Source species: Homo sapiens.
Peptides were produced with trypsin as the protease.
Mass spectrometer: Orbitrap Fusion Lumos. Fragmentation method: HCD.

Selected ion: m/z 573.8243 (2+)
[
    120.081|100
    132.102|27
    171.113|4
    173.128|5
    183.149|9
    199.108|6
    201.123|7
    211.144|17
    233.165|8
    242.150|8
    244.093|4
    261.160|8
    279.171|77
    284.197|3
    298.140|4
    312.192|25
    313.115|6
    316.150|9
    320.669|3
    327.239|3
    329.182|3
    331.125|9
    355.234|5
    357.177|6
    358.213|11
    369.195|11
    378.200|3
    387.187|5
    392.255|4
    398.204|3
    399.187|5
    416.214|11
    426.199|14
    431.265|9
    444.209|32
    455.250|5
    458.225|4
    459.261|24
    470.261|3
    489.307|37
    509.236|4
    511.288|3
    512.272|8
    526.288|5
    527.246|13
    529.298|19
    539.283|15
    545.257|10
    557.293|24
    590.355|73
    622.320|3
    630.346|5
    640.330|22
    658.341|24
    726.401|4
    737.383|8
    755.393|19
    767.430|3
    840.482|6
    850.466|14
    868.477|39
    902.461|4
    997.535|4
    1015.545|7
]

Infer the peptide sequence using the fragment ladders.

Precursor record: m/z 573.8243 | charge 2+ | neutral mass 1145.634 Da.

Beginning at water plus a proton (19.018), read the y ions from the C-terminus:
y1 132.102: +113.084 = L/I
y2 279.171: +147.069 = F
y3 392.255: +113.084 = L/I
y4 489.307: +97.052 = P
y5 590.355: +101.048 = T
From the last y ion to the whole peptide (MH+): 556.29 = an unassigned stretch

We read the b series from the N-terminus, starting from a proton (1.007):
b2 201.123: +200.116 = a gap (could be L/I + S, or T + V, in either order)
b3 316.150: +115.027 = D
b4 387.187: +71.037 = A
b5 444.209: +57.022 = G
b6 557.293: +113.084 = L/I
b7 658.341: +101.048 = T
b8 755.393: +97.052 = P
b9 868.477: +113.084 = L/I
b10 1015.545: +147.068 = F
Delta (MH+ - H2O - last b): 113.09 = L/I

Sequence with mass gaps: [gap 200.116]DAGLTPLFL. L is written for L/I.

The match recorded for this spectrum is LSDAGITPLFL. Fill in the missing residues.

- LS: calculated 200.116, observed 200.116
Its calculated mass is 1145.633 Da, and the precursor gives 1145.634.

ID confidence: 0.99
Fragment assignments:
- 120.08: imm F
- 132.10: y(1)
- 171.11: internal-GI
- 173.13: a(2)
- 183.15: internal-PL-CO
- 199.11: internal-TP
- 201.12: b(2)
- 211.14: internal-PL
- 242.15: internal-AGI
- 244.09: internal-DAG
- 261.16: y(2)-H2O
- 279.17: y(2)
- 298.14: b(3)-H2O
- 312.19: internal-ITP
- 316.15: b(3)
- 331.13: internal-SDAG
- 357.18: internal-DAGI
- 358.21: internal-PLF
- 387.19: b(4)
- 392.26: y(3)
- 416.21: a(5)
- 426.20: b(5)-H2O
- 444.21: b(5)
- 459.26: internal-TPLF
- 489.31: y(4)
- 529.30: a(6)
- 539.28: b(6)-H2O
- 557.29: b(6)
- 590.36: y(5)
- 630.35: a(7)
- 640.33: b(7)-H2O
- 658.34: b(7)
- 737.38: b(8)-H2O
- 755.39: b(8)
- 840.48: a(9)
- 850.47: b(9)-H2O
- 868.48: b(9)
- 997.54: b(10)-H2O
- 1015.55: b(10)